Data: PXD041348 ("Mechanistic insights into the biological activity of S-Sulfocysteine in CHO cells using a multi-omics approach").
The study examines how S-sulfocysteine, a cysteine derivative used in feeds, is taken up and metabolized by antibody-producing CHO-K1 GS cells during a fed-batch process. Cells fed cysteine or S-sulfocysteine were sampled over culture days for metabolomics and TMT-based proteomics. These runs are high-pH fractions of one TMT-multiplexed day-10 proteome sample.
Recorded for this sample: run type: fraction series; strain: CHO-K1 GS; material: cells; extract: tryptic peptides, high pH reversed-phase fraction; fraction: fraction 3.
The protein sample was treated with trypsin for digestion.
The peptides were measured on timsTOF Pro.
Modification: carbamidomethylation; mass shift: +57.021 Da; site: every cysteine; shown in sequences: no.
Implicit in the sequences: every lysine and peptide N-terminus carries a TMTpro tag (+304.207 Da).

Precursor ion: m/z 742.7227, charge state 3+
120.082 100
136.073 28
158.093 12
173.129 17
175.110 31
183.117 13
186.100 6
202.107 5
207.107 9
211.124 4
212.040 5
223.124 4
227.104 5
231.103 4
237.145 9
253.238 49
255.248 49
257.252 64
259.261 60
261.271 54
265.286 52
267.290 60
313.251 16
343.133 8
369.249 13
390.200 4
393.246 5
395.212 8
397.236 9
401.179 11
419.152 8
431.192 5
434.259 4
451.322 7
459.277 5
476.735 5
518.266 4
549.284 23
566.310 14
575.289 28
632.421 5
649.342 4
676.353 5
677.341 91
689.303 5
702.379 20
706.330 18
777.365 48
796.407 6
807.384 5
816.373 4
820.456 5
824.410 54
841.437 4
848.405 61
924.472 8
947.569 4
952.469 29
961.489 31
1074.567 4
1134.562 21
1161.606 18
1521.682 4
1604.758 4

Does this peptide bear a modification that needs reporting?
None to report.

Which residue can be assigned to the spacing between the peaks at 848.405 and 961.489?
Gap 113.084: leucine or isoleucine (L/I), residue mass 113.084.

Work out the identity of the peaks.
y_4: 518.266
y_5: 575.289
y_6: 706.330
y_7: 777.365
y_8: 848.405
y_9: 961.489
y_10: 1074.567
y_11: 1161.606
b_1: 434.259
b_2: 549.284
b_3: 677.341
b_4: 824.410
b_5: 952.469
y_1-NH3: 158.093
y_6-NH3: 689.303
b_4-NH3: 807.384
a_3: 649.342
a_5: 924.472
internal LLAA: 369.249
internal GNTQ: 401.179
imm. F: 120.082

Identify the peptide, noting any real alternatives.
EDQFQLSLLAAMGNTQR (prob. 99%)

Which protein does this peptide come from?
Coatomer subunit beta (Copb1, A0A8C2MCC1), residues 686 to 702 (other genes whose proteins hold it: 1).

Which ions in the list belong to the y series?
y4, y5, y6, y7, y8, y9, y10 and y11.

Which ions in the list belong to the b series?
b1, b2, b3, b4 and b5.